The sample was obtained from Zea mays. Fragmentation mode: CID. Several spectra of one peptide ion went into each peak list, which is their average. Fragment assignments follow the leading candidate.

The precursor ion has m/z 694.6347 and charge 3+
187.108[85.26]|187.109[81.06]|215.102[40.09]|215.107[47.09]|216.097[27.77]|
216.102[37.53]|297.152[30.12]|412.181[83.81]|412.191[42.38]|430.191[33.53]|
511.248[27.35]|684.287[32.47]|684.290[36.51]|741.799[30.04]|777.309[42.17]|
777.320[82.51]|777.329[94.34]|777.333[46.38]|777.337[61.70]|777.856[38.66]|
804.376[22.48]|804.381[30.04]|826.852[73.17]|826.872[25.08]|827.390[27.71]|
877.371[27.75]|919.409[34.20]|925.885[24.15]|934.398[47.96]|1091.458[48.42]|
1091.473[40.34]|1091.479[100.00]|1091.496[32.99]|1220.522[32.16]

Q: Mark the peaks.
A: 187.108 is a2, 412.181 is b4-H2O, 777.320 is y13^2+, 826.852 is y14^2+, 1091.458 is y9, 934.398 is y16^2+, 215.102 is b2, 684.290 is y11^2+, 919.409 is y7, 430.191 is b4, 741.799 is y12^2+, 804.381 is y6, 216.097 is int. NT, 877.371 is y15^2+, 511.248 is b5-H2O, 925.885 is y16-NH3^2+

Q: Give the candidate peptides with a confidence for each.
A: DVNTVADFEGDDEENKRE (prob. 0.99)

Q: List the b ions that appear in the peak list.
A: b2 and b4.

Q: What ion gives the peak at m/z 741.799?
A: At m/z 741.799 the ion is y12^2+, which denotes the last 12 residues (DFEGDDEENKRE), charge 2+.

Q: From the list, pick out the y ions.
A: y6, y7, y9, y11, y12, y13, y14, y15 and y16.